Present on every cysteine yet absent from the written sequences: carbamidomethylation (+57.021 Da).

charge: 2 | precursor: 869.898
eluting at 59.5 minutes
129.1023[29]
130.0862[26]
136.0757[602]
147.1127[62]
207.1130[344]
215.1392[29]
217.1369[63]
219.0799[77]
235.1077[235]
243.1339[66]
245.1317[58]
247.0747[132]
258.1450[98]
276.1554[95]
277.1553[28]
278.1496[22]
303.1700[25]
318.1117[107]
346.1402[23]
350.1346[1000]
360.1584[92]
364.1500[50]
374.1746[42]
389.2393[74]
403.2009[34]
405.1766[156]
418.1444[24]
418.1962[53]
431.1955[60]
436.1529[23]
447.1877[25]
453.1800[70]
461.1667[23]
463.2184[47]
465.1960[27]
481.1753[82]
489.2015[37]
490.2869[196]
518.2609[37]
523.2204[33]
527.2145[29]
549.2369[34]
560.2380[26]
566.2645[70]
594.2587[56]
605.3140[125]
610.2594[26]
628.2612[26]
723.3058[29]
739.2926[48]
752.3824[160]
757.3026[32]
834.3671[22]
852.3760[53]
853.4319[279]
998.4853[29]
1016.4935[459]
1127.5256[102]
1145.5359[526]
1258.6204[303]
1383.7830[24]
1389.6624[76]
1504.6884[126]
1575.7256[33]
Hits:
1. YADMLEYTFDTIEK (confidence 0.99)
PTMs: none
Theoretical neutral mass: 1737.7808 Da
Protein's organism: Synechocystis sp.
Order not fixed by the main ion series: none
Interpreted peaks: 129.1023 (y1-H2O); 130.0862 (y1-NH3); 136.0757 (Imm-Y); 147.1127 (y1); 207.1130 (a2); 215.1392 (TI internal); 217.1369 (ML-CO internal); 219.0799 (DM-CO internal); 235.1077 (b2); 243.1339 (LE internal); 245.1317 (ML internal); 247.0747 (DM internal); 258.1450 (y2-H2O); 276.1554 (y2); 318.1117 (ADM internal); 346.1402 (TFD-H2O internal); 350.1346 (b3); 360.1584 (DML internal); 364.1500 (TFD internal); 374.1746 (MLE internal); 389.2393 (y3); 431.1955 (ADML internal); 453.1800 (a4); 465.1960 (TFDT internal); 481.1753 (b4); 489.2015 (DMLE internal); 490.2869 (y4); 527.2145 (YTFD internal); 566.2645 (a5); 594.2587 (b5); 605.3140 (y5); 723.3058 (b6); 752.3824 (y6); 853.4319 (y7); 998.4853 (y8-H2O); 1016.4935 (y8); 1127.5256 (y9-H2O); 1145.5359 (y9); 1258.6204 (y10); 1389.6624 (y11); 1504.6884 (y12); 1575.7256 (y13)

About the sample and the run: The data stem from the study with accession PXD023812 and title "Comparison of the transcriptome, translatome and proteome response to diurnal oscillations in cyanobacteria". Species: Synechocystis sp. PCC 6803 substr. GT-I. Sample conditions: strain: PCC 6803 substrain GT-I; material: cells; medium: BG-11; setting: turbidostat photobioreactor, artificial day-night light regime, 7% CO2. Digest: trypsin. Mass spectrometer: Q Exactive HF. Fragmentation method: HCD.